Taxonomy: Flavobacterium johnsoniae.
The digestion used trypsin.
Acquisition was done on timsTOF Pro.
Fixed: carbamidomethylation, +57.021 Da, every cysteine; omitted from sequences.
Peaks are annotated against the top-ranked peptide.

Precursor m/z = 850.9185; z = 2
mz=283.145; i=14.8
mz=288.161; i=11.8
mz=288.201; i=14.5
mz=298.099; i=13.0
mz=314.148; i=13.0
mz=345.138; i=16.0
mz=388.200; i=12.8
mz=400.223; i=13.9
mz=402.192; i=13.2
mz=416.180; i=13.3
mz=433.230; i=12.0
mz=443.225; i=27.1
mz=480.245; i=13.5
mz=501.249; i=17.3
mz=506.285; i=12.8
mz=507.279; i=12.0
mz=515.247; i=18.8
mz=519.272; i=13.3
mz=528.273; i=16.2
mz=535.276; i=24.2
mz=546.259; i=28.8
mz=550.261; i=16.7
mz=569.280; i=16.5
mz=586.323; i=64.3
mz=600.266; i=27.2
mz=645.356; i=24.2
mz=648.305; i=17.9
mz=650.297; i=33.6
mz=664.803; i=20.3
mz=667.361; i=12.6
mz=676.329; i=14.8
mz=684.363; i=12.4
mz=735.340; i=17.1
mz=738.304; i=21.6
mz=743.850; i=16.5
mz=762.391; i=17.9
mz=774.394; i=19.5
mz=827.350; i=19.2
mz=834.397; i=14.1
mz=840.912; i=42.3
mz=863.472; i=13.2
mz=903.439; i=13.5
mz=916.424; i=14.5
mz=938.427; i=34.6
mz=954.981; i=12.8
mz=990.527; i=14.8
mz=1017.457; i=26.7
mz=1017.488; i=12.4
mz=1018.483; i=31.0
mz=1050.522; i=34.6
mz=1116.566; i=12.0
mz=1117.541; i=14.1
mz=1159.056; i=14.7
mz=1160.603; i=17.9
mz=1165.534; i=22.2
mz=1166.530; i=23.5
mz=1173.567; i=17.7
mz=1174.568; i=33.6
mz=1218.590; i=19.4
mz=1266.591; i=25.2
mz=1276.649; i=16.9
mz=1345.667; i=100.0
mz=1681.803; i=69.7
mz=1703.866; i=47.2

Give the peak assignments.
  288.201 y2 +LR
  645.356 y5 +LDE
  774.394 y6 +E
  903.439 y7 +E
  1017.488 y8 +N
  1116.566 y9 +V
  1173.567 y10 +G
  1345.667 y12 +AT
  528.273 b6
  684.363 b8 +GV
  400.223 y3-NH3
  515.247 y4-NH3
  550.261 y9-NH3²⁺
  1266.591 b13-H2O

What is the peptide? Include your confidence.
GNAIATGVNEELDELR
Chance of being right: 90%